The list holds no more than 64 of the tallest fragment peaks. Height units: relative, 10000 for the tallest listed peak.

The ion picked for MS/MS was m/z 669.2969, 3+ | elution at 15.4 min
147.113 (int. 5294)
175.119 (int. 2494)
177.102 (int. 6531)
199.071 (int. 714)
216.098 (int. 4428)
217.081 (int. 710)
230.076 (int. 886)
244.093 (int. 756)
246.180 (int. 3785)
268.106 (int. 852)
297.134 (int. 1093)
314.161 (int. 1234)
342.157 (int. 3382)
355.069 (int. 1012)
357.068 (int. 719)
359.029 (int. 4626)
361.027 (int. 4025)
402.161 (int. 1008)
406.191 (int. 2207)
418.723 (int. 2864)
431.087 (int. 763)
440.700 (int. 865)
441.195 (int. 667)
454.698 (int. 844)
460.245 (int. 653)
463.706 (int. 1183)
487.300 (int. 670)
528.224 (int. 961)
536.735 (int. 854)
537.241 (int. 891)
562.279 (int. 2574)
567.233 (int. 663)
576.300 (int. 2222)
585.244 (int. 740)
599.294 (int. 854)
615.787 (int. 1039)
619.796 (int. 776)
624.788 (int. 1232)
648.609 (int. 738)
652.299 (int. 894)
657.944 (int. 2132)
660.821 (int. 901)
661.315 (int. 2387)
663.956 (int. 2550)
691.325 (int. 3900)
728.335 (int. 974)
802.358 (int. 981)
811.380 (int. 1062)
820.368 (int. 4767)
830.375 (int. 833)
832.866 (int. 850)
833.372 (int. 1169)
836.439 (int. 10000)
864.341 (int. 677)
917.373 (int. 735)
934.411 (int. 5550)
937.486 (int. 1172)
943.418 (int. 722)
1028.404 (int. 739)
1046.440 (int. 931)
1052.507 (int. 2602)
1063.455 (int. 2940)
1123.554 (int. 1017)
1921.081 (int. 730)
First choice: FH(cam)KEETNENEDNSEVK [weak]; alternatively (cam)-FHKEETNENEDNSEVK [very weak]
Measured neutral mass: 2004.869 Da
What each peak is (first sequence): 147.113: y1; 246.180: y2; 576.300: y5; 691.325: y6; 820.368: y7; 934.411: y8; 1063.455: y9; 832.866: y14^2; 342.157: b2; 599.294: b4; 728.335: b5; 943.418: b7; 536.735: b8^2; 802.358: y7-H2O; 811.380: b6-H2O; 406.191: b6-H2O^2; 463.706: b7-NH3^2; 528.224: b8-NH3^2; 585.244: b9-NH3^2; 314.161: a2; 537.241: b8^2 iso1; 833.372: y14^2 iso1

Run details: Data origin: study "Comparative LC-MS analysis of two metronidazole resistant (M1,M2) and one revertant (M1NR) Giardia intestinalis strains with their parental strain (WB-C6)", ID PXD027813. The sample is from Giardia lamblia ATCC 50803. Proteomic comparison of two UV-mutagenesis-derived, in vitro selected metronidazole-resistant Giardia intestinalis lines (M1, M2) and a spontaneous sensitive revertant (M1NR) with their parental line WB-C6, to find changes underlying metronidazole resistance. Four replicates per line were grown without metronidazole; M1 was also grown with 20 µM metronidazole. The protein sample was treated with trypsin for digestion. Instrument: Q Exactive Plus (fragmentation by HCD).